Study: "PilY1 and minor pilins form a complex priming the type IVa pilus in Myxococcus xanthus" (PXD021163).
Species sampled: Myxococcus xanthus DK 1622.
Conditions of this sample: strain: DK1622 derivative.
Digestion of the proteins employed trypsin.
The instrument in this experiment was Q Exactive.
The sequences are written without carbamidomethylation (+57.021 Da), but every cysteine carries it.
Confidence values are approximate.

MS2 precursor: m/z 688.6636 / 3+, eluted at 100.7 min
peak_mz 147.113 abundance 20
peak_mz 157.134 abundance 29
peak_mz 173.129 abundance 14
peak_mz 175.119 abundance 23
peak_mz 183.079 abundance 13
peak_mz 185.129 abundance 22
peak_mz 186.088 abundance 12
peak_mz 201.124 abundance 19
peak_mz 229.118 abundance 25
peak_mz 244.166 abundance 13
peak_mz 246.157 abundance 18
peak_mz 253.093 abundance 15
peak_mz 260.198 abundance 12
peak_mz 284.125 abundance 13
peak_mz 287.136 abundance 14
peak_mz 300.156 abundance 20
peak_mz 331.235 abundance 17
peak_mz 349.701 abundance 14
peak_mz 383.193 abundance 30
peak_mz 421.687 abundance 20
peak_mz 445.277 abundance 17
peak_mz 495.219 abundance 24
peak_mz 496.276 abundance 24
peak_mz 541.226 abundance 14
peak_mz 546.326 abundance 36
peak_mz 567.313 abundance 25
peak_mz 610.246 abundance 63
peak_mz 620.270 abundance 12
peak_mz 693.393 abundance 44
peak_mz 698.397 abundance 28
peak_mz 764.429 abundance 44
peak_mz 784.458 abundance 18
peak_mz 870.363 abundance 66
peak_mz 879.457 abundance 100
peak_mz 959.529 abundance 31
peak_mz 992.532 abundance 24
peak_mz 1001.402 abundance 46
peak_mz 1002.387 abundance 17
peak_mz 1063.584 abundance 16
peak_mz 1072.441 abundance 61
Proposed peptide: DELHDPYMAIDAFTNALK
Posterior probability: 99%
Formula: C92H138N22O30S; Precursor mass error: +1.0 ppm; Cleavages seen: 13 of 17; From protein: Adventurous gliding motility protein AgmK (agmK, Q1D2V1); Residues: 3267-3284; Species: Myxococcus xanthus; Measured neutral mass: 2062.969 Da
Fragment assignments: 147.113 is y1+, 157.134 is internal AI-CO, 185.129 is internal AI, 186.088 is internal NA, 201.124 is internal ID-CO, 229.118 is internal ID, 253.093 is internal HD, 260.198 is y2+, 287.136 is internal TNA, 300.156 is internal AID, 331.235 is y3+, 445.277 is y4+, 495.219 is b4+, 546.326 is y5+, 610.246 is b5+, 693.393 is y6+, 764.429 is y7+, 870.363 is b7+, 879.457 is y8+, 992.532 is y9+, 1001.402 is b8+, 1063.584 is y10+, 1072.441 is b9+